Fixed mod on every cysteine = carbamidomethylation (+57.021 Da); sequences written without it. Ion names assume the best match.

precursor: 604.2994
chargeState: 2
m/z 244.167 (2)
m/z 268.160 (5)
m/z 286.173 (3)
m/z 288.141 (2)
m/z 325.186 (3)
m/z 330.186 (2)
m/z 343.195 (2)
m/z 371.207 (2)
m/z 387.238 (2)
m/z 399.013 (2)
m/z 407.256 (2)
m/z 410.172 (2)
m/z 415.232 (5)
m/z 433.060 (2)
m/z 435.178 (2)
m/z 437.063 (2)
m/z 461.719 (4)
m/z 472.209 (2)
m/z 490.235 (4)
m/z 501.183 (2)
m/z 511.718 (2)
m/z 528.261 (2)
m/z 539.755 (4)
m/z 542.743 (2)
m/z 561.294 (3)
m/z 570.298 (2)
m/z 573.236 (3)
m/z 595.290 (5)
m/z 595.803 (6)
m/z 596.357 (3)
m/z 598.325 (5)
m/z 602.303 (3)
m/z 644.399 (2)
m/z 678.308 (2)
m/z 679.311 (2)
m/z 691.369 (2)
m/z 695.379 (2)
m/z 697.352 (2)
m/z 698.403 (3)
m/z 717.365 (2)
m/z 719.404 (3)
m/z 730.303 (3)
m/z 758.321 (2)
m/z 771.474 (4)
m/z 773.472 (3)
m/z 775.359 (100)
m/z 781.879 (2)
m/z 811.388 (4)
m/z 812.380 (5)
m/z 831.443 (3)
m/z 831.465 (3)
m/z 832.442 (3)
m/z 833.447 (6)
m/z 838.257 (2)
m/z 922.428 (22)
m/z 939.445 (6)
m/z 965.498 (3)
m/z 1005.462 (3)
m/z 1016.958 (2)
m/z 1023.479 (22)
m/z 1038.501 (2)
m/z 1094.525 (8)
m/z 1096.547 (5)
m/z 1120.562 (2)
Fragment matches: 678.31 [y_5] | 775.36 [y_6 +P] | 922.43 [y_7 +F] | 461.72 [y_7++] | 1023.48 [y_8 +T] | 1094.53 [y_9 +A] | 286.17 [b_3 +IAT] | 1005.46 [y_8-H2O] | 415.23 [b_4-H2O] | 595.29 [p-H2O++]
Likeliest peptide: IATFPGMWER
Confidence: 99%
Other candidates: nothing close
Elemental formula: C56H82N14O14S; Theoretical neutral mass: 1206.5856 Da; Mass error: -1.1 ppm; Intensity explained: 53%; Bond coverage: 5 of 9; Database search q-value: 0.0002; Precursor neutral mass: 1206.584 Da; Order taken from the database: G6-R10

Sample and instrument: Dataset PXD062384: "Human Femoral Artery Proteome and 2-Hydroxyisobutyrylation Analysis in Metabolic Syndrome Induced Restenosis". organism=Homo sapiens. The proteins were cleaved with trypsin. The peptides were measured on timsTOF Pro. Charge deconvolution was applied to those fragments whose charge was readable.